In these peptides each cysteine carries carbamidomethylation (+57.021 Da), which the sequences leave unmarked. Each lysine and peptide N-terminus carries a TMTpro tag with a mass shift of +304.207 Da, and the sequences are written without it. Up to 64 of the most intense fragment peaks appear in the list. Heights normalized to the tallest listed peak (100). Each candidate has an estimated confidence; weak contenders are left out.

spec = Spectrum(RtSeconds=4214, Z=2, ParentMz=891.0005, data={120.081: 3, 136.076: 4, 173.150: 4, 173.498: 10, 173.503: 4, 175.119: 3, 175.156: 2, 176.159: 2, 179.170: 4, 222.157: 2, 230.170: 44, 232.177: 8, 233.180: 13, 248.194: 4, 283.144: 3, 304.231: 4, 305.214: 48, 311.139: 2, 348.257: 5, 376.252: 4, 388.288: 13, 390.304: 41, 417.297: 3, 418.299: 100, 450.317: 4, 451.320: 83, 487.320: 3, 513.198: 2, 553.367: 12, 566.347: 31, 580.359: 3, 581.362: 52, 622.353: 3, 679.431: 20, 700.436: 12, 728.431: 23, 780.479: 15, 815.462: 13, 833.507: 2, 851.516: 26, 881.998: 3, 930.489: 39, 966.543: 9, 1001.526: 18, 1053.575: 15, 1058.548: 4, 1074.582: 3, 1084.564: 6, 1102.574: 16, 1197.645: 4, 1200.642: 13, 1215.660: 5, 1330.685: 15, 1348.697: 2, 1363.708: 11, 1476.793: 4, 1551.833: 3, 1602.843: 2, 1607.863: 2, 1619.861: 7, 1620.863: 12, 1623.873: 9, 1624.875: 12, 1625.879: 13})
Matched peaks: 451.320 -> y1 +K | 566.347 -> y2 +D | 679.431 -> y3 +L | 780.479 -> y4 +T | 851.516 -> y5 +A | 966.543 -> y6 +D | 1053.575 -> y7 +S | 1200.642 -> y8 +F | 1363.708 -> y9 +Y | 418.299 -> b1 +L | 581.362 -> b2 +Y | 728.431 -> b3 +F | 815.462 -> b4 +S | 930.489 -> b5 +D | 1001.526 -> b6 +A | 1102.574 -> b7 +T | 1215.660 -> b8 +L | 1330.685 -> b9 +D | 833.507 -> y5-H2O | 1084.564 -> b7-H2O | 1197.645 -> b8-H2O | 390.304 -> a1 | 553.367 -> a2 | 700.436 -> a3 | 1074.582 -> a7 | 881.998 -> parent-H2O²⁺ | 283.144 -> internal YF-CO | 311.139 -> internal YF | 513.198 -> internal YFSD | 120.081 -> imm(F) | 136.076 -> imm(Y) | 305.214 -> tag ion
Call: LYFSDATLDK [secure]
PTMs: only the fixed ones | Molecular formula: C70[13C]14H131N13[15N]4O24 | Precursor mass error: -2.2 ppm | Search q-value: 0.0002 | From protein: Prolow-density lipoprotein receptor-related protein 1 (Lrp1, G3V928) | Residues: 2392-2401 | Species: Rattus norvegicus | Order taken from the database: none

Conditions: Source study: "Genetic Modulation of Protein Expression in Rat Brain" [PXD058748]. Origin (species): Rattus norvegicus. Recorded for this sample: material: whole brain. The peptides result from digestion with trypsin. The measurements used Orbitrap Fusion as the mass spectrometer and HCD for fragmentation.